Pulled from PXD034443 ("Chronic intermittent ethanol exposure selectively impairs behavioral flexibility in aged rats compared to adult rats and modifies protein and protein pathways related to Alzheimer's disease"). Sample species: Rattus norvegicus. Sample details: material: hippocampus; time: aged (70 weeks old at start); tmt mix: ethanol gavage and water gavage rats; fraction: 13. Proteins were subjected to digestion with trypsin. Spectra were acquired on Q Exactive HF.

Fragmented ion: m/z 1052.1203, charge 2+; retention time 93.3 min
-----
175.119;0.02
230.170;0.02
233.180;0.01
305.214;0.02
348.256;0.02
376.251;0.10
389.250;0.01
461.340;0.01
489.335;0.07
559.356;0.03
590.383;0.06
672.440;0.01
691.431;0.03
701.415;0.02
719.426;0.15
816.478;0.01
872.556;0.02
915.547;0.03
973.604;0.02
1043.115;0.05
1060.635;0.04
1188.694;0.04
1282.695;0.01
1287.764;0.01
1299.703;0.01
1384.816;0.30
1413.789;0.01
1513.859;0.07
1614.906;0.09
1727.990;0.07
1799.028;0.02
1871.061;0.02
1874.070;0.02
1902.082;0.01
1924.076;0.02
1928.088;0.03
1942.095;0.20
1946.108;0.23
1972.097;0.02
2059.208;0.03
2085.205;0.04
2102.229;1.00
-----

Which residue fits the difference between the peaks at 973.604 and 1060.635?
They sit 87.031 apart, and that matches serine (S) (residue mass 87.032).

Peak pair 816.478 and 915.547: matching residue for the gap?
Here the gap is 99.069, a match for valine (V) with its residue mass of 99.068.

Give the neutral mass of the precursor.
Taking the proton mass 1.00728 off the m/z and then multiplying by 2 gives 2102.226 Da.

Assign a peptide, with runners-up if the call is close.
(tmtpro)-ALTEPVQSTSLIGILTR, 0.99

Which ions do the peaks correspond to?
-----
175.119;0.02 y1
230.170;0.02 ?
233.180;0.01 ?
305.214;0.02 intact tag
348.256;0.02 a1
376.251;0.10 b1
389.250;0.01 y3
461.340;0.01 a2
489.335;0.07 b2
559.356;0.03 y5
590.383;0.06 b3
672.440;0.01 y6
691.431;0.03 a4
701.415;0.02 b4-18
719.426;0.15 b4
816.478;0.01 b5
872.556;0.02 y8
915.547;0.03 b6
973.604;0.02 y9
1043.115;0.05 p-18(2+)
1060.635;0.04 y10
1188.694;0.04 y11
1282.695;0.01 ?
1287.764;0.01 y12
1299.703;0.01 ?
1384.816;0.30 y13
1413.789;0.01 b11-18
1513.859;0.07 y14
1614.906;0.09 y15
1727.990;0.07 y16
1799.028;0.02 ?
1871.061;0.02 ?
1874.070;0.02 ?
1902.082;0.01 ?
1924.076;0.02 ?
1928.088;0.03 ?
1942.095;0.20 ?
1946.108;0.23 ?
1972.097;0.02 ?
2059.208;0.03 ?
2085.205;0.04 ?
2102.229;1.00 ?
-----

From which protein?
Protein phosphatase 1 regulatory subunit 21 (Ppp1r21, F1LYZ8), residues 635 to 651.

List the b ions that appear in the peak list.
b1, b2, b3, b4, b5 and b6.

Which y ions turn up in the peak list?
y1, y3, y5, y6, y8, y9, y10, y11, y12, y13, y14, y15 and y16.

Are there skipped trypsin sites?
None present.